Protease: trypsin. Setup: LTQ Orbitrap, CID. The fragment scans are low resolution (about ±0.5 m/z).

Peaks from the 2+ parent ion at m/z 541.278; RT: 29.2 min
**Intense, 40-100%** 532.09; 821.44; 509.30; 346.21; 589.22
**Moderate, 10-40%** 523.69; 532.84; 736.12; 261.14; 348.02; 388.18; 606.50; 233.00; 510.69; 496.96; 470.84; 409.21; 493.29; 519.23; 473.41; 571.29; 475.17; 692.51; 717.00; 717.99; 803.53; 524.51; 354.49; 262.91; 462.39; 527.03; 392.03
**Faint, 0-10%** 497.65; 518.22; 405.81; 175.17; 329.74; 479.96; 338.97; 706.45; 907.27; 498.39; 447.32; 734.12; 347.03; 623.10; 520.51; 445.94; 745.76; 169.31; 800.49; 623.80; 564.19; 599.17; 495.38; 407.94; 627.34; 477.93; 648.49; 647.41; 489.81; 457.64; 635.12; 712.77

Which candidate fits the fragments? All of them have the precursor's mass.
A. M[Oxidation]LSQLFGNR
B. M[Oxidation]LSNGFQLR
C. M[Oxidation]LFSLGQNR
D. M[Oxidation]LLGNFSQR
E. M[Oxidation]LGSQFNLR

Answer: A

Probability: 0.99
Explained peaks: 532.09 precursor-H2O++; 821.44 y7; 346.21 y3; 589.22 b5; 261.14 b2; 348.02 b3; 606.50 y5; 233.00 a2; 493.29 y4; 571.29 b5-H2O; 175.17 y1; 907.27 b8